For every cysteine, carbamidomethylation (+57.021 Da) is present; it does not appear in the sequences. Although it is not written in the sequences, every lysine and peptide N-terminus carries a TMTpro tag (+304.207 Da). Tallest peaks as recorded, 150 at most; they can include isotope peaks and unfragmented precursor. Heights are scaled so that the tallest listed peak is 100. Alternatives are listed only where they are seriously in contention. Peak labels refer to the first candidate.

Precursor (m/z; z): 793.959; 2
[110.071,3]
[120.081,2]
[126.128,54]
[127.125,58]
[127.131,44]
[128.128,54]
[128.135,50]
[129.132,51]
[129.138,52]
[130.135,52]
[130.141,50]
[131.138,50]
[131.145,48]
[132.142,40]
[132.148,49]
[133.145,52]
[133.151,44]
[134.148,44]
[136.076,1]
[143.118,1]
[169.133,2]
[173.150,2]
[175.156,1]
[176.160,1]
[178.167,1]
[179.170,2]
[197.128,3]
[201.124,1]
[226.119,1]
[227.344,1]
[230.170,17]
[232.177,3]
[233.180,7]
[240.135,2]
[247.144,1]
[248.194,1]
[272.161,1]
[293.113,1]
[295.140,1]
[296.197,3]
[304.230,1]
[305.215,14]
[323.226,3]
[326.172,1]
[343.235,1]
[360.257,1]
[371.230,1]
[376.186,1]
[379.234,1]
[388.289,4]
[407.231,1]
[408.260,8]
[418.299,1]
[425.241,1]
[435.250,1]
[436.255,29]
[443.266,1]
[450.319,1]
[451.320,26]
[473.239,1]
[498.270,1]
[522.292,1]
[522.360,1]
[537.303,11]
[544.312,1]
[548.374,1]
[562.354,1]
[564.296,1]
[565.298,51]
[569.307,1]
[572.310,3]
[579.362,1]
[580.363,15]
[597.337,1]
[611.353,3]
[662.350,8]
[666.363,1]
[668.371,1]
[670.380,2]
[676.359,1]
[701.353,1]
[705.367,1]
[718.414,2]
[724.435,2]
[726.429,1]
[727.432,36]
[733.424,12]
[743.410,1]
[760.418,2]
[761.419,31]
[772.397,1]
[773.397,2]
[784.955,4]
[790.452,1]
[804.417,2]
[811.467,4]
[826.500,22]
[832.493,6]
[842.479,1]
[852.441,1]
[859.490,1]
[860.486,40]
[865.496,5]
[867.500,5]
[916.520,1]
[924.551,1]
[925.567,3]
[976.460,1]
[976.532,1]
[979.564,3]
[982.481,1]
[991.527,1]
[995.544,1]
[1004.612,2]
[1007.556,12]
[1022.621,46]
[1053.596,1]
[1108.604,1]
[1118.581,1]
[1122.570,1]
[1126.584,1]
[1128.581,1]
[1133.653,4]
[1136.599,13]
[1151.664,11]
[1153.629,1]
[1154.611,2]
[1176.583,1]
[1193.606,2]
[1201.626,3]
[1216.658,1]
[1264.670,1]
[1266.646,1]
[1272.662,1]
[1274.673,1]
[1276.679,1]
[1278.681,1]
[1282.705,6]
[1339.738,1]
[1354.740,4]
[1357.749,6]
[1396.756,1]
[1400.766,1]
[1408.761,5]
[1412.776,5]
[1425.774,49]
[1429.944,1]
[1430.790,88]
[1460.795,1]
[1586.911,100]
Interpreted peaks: 451.32 y1 +K, 580.36 y2 +E, 727.43 y3 +F, 826.50 y4 +V, 925.57 y5 +V, 1022.62 y6 +P, 1151.66 y7 +E, 436.26 b1 +M, 565.30 b2 +E, 662.35 b3 +P, 761.42 b4 +V, 860.49 b5 +V, 1007.56 b6 +F, 1136.60 b7 +E, 562.35 y2-H2O, 1004.61 y6-H2O, 1133.65 y7-H2O, 743.41 b4-H2O, 842.48 b5-H2O, 1118.58 b7-H2O, 408.26 a1, 537.30 a2, 733.42 a4, 832.49 a5, 979.56 a6, 1108.60 a7, 784.96 parent-H2O²⁺, 1586.91 parent, 169.13 internal PV-CO, 197.13 internal PV, 247.14 internal VF, 296.20 internal PVV, 326.17 internal EPV, 376.19 internal VFE, 425.24 internal EPVV, 443.27 internal PVVF, 572.31 internal PVVFE, 120.08 Imm-F, 305.22 cleaved tag, 126.13 reporter, 127.13 reporter, 127.13 reporter, 128.13 reporter, 128.14 reporter, 129.13 reporter, 129.14 reporter, 130.14 reporter, 130.14 reporter, 131.14 reporter, 131.15 reporter, 132.14 reporter, 132.15 reporter, 133.15 reporter, 133.15 reporter, 134.15 reporter
Sequence: MEPVVFEK - 0.99
Modified residues: only the fixed ones
Chemical formula: C61[13C]14H121N11[15N]4O19S
Explained intensity: 82%
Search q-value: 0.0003
Order not shown by the fragments: none

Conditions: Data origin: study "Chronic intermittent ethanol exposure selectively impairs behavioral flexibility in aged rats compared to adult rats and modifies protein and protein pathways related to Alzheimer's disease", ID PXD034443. The specimen is from Rattus norvegicus. Recorded for this sample: material: hippocampus; time: young adult (8 weeks old at start); tmt mix: ethanol gavage and water gavage rats; fraction: 4. The protease here was trypsin. The measurements were made on Q Exactive HF.